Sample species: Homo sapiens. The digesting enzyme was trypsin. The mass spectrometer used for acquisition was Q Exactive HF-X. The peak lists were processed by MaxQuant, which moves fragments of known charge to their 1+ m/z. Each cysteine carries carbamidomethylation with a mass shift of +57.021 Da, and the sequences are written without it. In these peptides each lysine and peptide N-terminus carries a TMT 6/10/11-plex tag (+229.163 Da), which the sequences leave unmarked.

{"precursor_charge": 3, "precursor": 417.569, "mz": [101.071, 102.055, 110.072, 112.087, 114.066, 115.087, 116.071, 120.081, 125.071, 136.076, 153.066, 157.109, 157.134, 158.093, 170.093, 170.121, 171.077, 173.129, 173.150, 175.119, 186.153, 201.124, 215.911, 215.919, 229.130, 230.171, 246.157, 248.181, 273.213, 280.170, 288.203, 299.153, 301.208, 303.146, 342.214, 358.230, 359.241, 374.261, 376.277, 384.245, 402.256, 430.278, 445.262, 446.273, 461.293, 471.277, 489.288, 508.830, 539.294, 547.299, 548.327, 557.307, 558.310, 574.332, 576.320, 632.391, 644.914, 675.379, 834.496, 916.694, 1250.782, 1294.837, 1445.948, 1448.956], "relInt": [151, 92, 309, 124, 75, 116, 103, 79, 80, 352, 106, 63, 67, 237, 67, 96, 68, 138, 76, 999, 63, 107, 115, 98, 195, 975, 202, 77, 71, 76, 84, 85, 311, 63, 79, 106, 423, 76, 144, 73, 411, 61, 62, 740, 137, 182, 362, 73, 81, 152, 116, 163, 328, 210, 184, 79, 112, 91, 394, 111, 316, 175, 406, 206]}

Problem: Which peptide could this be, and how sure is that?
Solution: ATSSTQSLAR - 99%

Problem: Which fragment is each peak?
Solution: immonium Q = 101.071, immonium R-NH3 = 112.087, y1-H2O = 157.109, y1-NH3 = 158.093, int(SL-CO) = 173.129, y1 = 175.119, int(SL) = 201.124, y2-NH3 = 229.130, intact tag = 230.171, y2 = 246.157, a1 = 273.213, b1 = 301.208, y3-NH3 = 342.214, y3 = 359.241, a2 = 374.261, b2-H2O = 384.245, b2 = 402.256, y4 = 446.273, a3 = 461.293, b3-H2O = 471.277, b3 = 489.288, a4 = 548.327, y5-NH3 = 557.307, b4-H2O = 558.310, y5 = 574.332, b4 = 576.320, y6 = 675.379

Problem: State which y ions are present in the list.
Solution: y1, y2, y3, y4, y5 and y6.

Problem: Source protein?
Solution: Nuclear mitotic apparatus protein 1 (NUMA1, Q14980), residues 1850 to 1859.

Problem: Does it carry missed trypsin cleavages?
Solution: No missed cleavages.